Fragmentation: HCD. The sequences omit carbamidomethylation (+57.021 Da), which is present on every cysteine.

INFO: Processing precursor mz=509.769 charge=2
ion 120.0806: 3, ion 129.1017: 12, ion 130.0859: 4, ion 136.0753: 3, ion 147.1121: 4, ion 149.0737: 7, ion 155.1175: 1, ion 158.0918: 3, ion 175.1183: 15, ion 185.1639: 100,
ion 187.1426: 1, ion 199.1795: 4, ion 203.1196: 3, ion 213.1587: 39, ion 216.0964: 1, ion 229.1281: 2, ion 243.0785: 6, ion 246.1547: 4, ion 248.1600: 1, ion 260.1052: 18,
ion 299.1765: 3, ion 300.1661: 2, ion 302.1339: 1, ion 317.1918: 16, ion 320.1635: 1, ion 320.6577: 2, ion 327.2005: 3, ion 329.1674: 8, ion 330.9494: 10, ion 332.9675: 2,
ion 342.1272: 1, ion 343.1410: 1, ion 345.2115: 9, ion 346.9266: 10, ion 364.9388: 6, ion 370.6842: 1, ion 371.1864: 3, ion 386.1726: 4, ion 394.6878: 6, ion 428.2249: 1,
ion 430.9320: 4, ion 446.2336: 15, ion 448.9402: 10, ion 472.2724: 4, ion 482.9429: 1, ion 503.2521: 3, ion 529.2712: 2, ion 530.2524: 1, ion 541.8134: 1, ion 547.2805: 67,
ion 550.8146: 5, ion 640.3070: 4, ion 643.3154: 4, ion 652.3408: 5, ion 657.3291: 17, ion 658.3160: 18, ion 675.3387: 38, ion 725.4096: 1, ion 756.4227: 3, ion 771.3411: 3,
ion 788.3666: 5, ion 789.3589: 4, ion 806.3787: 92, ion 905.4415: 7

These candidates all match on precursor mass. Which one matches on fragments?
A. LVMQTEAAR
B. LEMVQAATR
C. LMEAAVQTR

A
Per candidate, the matched b and y ions number 9 for A, 2 for B and 2 for C.

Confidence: 0.99
Assigned peaks:
y(1)-NH3: 158.0918
y(1): 175.1183
a(2): 185.1639
b(2): 213.1587
y(2)-NH3: 229.1281
y(2): 246.1547
int MQ: 260.1052
y(3)-NH3: 300.1661
int TEA: 302.1339
y(3): 317.1918
y(6)-H2O++: 329.1674
y(7)-H2O++: 394.6878
y(4)-H2O: 428.2249
y(4): 446.2336
y(5)-H2O: 529.2712
y(5)-NH3: 530.2524
y(5): 547.2805
y(6)-H2O: 657.3291
y(6)-NH3: 658.3160
y(6): 675.3387
y(7)-H2O: 788.3666
y(7)-NH3: 789.3589
y(7): 806.3787
y(8): 905.4415